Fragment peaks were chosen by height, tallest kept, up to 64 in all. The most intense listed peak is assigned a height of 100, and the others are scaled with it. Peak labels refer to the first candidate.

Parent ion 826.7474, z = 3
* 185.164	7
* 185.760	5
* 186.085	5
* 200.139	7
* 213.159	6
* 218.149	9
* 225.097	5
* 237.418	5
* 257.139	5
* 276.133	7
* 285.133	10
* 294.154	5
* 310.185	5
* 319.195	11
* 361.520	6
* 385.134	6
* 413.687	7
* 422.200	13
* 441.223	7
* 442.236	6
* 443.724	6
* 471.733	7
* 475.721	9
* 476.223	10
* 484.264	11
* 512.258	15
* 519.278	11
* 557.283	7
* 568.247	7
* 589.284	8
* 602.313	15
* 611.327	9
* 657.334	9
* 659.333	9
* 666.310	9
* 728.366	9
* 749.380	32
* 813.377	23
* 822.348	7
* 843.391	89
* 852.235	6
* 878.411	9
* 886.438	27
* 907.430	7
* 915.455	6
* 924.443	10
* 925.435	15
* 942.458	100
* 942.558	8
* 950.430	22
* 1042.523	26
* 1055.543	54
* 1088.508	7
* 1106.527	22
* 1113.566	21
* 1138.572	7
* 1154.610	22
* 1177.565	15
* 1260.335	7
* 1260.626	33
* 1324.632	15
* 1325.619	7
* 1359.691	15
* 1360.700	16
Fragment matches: y2+ +AK 218.149, y3+ +T 319.195, y5+ +AE 519.278, y6+ +M[Oxidation] 666.310, y7+ +F 813.377, y8+ +H 950.430, y8++ 475.721, y10+ +GV 1106.527, y11+ +A 1177.565, y11++ 589.284, y12+ +F 1324.632, b2+ +KA 200.139, b4+ +QN 442.236, b6+ +TN 657.334, b7+ +A 728.366, b8+ +D 843.391, b8++ 422.200, b9+ +V 942.458, b9++ 471.733, b10+ +I 1055.543, b11+ +V 1154.610, y6-CH4SO+ 602.313, y7-CH4SO+ 749.380, y8-CH4SO+ 886.438, y8-CH4SO++ 443.724, y10-CH4SO+ 1042.523, y10-H2O+ 1088.508, y11-CH4SO+ 1113.566, y11-CH4SO++ 557.283, y12-CH4SO+ 1260.626, y13-CH4SO+ 1359.691, b3-H2O+ 310.185, b8-NH3++ 413.687, b9-H2O+ 924.443, b9-NH3+ 925.435, internal VI-CO 185.164, internal NA 186.085, internal VI 213.159, internal HF-CO 257.139, internal FAG 276.133, internal HF 285.133, internal GVH 294.154, internal GVHF 441.223, y8++ 13C 476.223, y13-CH4SO+ 13C 1360.700
Best hit: KAQNTNADVIVFAGVHFM[Oxidation]AETAK (99%)
Modifications: oxidation on M18
Calculated monoisotopic mass: 2477.2373 Da
Share of listed intensity explained: 85%
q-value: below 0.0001
Protein: Quinolinate synthase (nadA, A5FCK1)
Species: Flavobacterium johnsoniae
Observed mass: 2477.220 Da
Order not shown by the fragments: K1-A2, Q3-N4, T5-N6, G14-V15, A19-E20, A22-K23

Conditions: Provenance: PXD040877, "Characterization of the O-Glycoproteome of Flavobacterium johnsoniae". Taxonomy: Flavobacterium johnsoniae UW101. Recorded for this sample: strain: UW101; material: soluble fraction; extract: SDS-PAGE gel bands, trypsin digest. Digestion of the proteins employed trypsin. Instrument = Orbitrap Fusion Lumos.